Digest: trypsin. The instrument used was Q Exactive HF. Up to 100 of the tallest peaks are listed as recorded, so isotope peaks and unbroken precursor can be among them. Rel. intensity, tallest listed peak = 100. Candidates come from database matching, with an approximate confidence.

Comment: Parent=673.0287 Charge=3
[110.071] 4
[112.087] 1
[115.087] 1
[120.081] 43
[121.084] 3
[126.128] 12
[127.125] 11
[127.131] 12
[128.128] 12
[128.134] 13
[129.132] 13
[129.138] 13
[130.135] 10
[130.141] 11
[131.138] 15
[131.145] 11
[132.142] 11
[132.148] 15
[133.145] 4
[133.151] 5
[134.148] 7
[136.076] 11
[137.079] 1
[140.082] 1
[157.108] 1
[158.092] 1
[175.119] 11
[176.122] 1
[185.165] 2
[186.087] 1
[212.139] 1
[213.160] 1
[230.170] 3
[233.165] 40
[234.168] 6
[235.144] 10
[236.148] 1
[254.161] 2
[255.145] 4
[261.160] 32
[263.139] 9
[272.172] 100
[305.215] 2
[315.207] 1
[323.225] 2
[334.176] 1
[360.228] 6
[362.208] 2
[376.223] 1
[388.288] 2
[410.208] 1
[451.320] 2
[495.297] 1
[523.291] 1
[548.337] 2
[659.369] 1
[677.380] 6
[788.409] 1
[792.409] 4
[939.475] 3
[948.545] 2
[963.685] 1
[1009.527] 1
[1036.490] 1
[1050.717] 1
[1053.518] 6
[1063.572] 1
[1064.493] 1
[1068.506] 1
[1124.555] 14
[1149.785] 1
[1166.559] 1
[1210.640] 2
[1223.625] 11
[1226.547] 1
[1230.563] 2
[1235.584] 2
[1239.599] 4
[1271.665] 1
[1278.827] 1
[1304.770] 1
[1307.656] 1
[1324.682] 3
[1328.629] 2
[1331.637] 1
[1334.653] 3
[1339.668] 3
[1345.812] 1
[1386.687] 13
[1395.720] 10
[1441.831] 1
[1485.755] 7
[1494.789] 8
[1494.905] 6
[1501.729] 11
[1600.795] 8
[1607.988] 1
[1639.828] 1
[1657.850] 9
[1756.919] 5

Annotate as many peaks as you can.
175.119	y1
272.172	y2
948.545	y5
1063.572	y6
1210.640	y7
1324.682	y8
1395.720	y9
1494.789	y10
1657.850	y11
1756.919	y12
261.160	b2
360.228	b3
523.291	b4
157.108	y1-H2O
158.092	y1-NH3
254.161	y2-H2O
255.145	y2-NH3
1307.656	y8-NH3
1639.828	y11-H2O
233.165	a2
495.297	a4
185.165	LV-CO internal
186.087	AN internal
213.160	LV internal
235.144	VY-CO internal
263.139	VY internal
334.176	YVA internal
362.208	VYV internal
376.223	LVY internal
548.337	K[TMTpro]D internal
659.369	DEK[TMTpro]-H2O internal
677.380	DEK[TMTpro] internal
792.409	DEK[TMTpro]D internal
112.087	immonium R-NH3
120.081	immonium F
136.076	immonium Y
305.215	cleaved tag
126.128	tag reporter
127.125	tag reporter
127.131	tag reporter
128.128	tag reporter
128.134	tag reporter
129.132	tag reporter
129.138	tag reporter
130.135	tag reporter
130.141	tag reporter
131.138	tag reporter
131.145	tag reporter
132.142	tag reporter
132.148	tag reporter
133.145	tag reporter
133.151	tag reporter
134.148	tag reporter
121.084	immonium F isotope
137.079	immonium Y isotope
176.122	y1 isotope
234.168	a2 isotope
236.148	VY-CO internal isotope

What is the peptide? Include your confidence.
FLVYVANFDEK[TMTpro]DPR
Chance of being right: 99%
Other candidates: none in contention